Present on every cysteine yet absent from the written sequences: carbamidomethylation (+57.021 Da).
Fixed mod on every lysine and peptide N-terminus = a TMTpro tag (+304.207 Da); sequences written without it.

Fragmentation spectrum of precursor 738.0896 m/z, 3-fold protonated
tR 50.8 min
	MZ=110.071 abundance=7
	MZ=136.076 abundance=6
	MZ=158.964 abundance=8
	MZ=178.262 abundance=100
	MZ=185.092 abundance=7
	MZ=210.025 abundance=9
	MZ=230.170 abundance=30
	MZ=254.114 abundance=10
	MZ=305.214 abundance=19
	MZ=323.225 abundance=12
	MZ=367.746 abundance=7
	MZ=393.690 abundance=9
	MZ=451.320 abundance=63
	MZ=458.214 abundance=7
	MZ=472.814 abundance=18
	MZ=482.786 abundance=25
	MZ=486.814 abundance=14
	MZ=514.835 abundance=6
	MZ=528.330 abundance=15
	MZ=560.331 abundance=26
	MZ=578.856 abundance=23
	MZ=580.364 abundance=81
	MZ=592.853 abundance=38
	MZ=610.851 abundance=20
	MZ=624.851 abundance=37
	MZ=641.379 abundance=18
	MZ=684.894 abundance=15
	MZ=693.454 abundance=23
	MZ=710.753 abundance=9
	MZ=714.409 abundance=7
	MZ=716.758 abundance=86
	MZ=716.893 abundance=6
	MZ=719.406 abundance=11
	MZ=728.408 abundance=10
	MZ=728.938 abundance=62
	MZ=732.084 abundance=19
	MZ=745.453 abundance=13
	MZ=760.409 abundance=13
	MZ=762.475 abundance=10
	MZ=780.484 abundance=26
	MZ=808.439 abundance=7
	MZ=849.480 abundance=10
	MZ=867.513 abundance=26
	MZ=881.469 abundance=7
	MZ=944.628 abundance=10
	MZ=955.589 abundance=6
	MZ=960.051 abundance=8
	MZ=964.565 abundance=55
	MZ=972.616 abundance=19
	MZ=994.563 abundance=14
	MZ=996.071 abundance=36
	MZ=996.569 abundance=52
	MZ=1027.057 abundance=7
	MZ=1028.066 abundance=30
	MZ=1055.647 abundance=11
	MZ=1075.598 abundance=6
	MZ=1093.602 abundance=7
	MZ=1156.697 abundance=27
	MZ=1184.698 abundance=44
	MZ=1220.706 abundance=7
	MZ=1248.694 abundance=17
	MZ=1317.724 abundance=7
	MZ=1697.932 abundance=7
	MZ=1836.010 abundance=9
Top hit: RITSPLM(ox)EPSSIEK
Match confidence: 99%
Formula: C84[13C]14H168N20[15N]4O30S
Precursor error: +1.8 ppm
Bonds covered: 9 of 13
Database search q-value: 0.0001
Source protein: Proteasome subunit alpha type-5 (Psma5, Q9Z2U1)
Stretches of unproven order: R1-S4, P5-L6
Fragment ions: y1 at 451.32 | y2 at 580.36 | y3 at 693.45 | y4 at 780.48 | y5 at 867.51 | y6 at 964.57 | y6^2+ at 482.79 | y7 at 1093.60 | b4 at 762.48 | b6 at 972.62 | b6^2+ at 486.81 | b7^2+ at 560.33 | b8 at 1248.69 | b8^2+ at 624.85 | b10^2+ at 716.89 | b11^2+ at 760.41 | b13^2+ at 881.47 | y7-18 at 1075.60 | b4-17 at 745.45 | b6-17 at 955.59 | b8-64 at 1184.70 | b12-17^2+ at 808.44 | b13-64 at 1697.93 | a6 at 944.63 | a8 at 1220.71 | precursor-64^3+ at 716.76 | precursor-18^3+ at 732.08 | intact tag at 305.21

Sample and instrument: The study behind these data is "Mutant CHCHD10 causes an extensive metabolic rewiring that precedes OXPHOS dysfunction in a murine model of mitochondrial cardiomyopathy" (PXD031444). Derived from Mus musculus. Proteins were subjected to digestion with trypsin. Instrument: Orbitrap Fusion Lumos, HCD.